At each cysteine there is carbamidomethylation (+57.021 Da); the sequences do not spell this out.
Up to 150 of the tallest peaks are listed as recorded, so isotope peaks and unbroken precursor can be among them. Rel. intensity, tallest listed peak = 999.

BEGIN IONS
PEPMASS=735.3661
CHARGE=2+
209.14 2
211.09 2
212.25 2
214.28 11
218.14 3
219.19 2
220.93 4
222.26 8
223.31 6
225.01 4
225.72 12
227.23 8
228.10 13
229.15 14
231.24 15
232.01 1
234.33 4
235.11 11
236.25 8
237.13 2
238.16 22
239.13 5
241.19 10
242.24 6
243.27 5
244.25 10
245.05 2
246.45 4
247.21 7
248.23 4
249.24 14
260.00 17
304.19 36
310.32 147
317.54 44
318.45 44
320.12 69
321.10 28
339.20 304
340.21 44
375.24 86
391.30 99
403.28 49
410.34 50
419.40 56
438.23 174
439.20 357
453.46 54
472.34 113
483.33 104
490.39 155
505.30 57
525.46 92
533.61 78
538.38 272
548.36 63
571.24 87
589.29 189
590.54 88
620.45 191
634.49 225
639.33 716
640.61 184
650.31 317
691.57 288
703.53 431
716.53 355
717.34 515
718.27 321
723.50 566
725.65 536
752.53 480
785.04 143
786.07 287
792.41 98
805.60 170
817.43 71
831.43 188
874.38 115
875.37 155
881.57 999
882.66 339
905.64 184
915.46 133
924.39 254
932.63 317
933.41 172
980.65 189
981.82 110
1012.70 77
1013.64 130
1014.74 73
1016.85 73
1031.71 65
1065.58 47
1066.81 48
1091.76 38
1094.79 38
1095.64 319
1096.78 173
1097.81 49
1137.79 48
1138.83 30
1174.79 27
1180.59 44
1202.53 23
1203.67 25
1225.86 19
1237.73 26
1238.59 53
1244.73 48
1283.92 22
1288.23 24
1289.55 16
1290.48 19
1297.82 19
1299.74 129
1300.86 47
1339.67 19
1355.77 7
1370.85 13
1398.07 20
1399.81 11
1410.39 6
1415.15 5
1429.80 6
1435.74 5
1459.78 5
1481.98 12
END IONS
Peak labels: 310.32: y_2 +ER(+6.02), 439.20: y_3 +E, 538.38: y_4 +V, 639.33: y_5 +T, 752.53: y_6 +L, 881.57: y_7 +E, 980.65: y_8 +V, 1095.64: y_9 +D, 548.36: y_9++, 1299.74: y_11 +GM(+15.99), 650.31: y_11++, 375.24: b_4, 490.39: b_5 +D, 589.29: b_6 +V, 831.43: b_8 +EL, 932.63: b_9 +T, 1031.71: b_10 +V, 472.34: b_5-H2O, 571.24: b_6-H2O, 1013.64: b_10-H2O, 882.66: y_7 M+1, 981.82: y_8 M+1, 1014.74: b_10-H2O M+1, 1096.78: y_9 M+1, 1300.86: y_11 M+1
Likeliest peptide: VAGM(+15.99)DVELTVEER(+6.02)
Certainty: firm, 99%
Also possible: none in contention
Chemical formula: C54[13C]6H102N16O24S
Calculated monoisotopic mass: 1468.7175 Da
Share of listed intensity explained: 43%
Backbone bonds with an ion: 9 of 12
Protein: 14-3-3 protein epsilon (YWHAE, P62258)
Residues: 30-42
Observed mass: 1468.718 Da

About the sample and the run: The sample under study is from Homo sapiens. Conditions of this sample: strain: Flp-In T-REx 293; material: cells; time: 3 h induction. The protein sample was treated with trypsin for digestion. The mass spectrometer used for acquisition was LTQ Orbitrap Elite. Fragment masses are of low resolution, good to about 0.5 m/z.